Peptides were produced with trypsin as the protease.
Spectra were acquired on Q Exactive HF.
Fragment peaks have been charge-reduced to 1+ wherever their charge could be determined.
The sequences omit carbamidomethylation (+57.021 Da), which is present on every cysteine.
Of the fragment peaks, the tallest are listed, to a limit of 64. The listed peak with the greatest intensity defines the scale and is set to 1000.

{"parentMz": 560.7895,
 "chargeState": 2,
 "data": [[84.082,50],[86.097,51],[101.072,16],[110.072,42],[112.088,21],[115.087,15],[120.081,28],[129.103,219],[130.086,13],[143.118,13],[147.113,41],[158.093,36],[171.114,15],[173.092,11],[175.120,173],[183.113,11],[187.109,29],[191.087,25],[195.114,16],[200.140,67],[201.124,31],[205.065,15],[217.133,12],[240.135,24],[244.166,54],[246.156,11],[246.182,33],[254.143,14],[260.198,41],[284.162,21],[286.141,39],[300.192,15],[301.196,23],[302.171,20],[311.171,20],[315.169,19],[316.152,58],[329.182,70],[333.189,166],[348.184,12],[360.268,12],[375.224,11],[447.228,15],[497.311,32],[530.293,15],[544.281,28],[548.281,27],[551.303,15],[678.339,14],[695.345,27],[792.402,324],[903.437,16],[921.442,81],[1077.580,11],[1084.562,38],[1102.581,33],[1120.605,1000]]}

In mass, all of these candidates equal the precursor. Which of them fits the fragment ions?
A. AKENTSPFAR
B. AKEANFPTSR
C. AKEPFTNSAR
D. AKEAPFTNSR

The answer is C.

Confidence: near certain
Marked peaks: 792.402 (y7+), 175.120 (y1+), 333.189 (y3+), 921.442 (y8+), 329.182 (b3+), 200.140 (b2+), 84.082 (imm(K-NH3)), 158.093 (y1-NH3+), 120.081 (imm(F)), 548.281 (y5+), 695.345 (y6+), 112.088 (imm(R-NH3)), 311.171 (b3-H2O+), 903.437 (y8-H2O+), 447.228 (y4+), 183.113 (b2-NH3+), 246.156 (y2+)